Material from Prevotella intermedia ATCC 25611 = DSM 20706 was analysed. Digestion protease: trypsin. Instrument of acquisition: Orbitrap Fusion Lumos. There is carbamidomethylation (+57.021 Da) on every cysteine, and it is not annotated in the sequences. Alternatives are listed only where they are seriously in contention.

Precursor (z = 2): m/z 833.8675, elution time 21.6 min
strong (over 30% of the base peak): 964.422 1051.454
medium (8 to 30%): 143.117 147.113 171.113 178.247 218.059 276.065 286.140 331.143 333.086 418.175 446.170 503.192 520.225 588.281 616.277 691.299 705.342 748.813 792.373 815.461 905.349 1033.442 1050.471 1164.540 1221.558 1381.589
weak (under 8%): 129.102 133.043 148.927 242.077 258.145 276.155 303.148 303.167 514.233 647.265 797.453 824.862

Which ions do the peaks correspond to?
147.113 is y(1), 276.155 is y(2), 520.225 is y(4), 705.342 is y(6), 792.373 is y(7), 964.422 is y(9), 1051.454 is y(10), 1164.540 is y(11), 1221.558 is y(12), 1381.589 is y(13), 691.299 is y(13)^2, 748.813 is y(14)^2, 171.113 is b(2), 286.140 is b(3), 446.170 is b(4), 503.192 is b(5), 616.277 is b(6), 129.102 is y(1)-H2O, 1033.442 is y(10)-H2O, 143.117 is a(2), 258.145 is a(3), 418.175 is a(4), 588.281 is a(6), 824.862 is precursor-H2O^2, 218.059 is internal CG, 276.065 is internal DC, 331.143 is internal CGI, 333.086 is internal DCG, 133.043 is immonium C(cam)

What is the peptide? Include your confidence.
GLDCGISGN[Deamidated]SGKDEEK (98%)

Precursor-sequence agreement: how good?
The theoretical value, m/z 833.8649, yields a relative error of +3.1 ppm.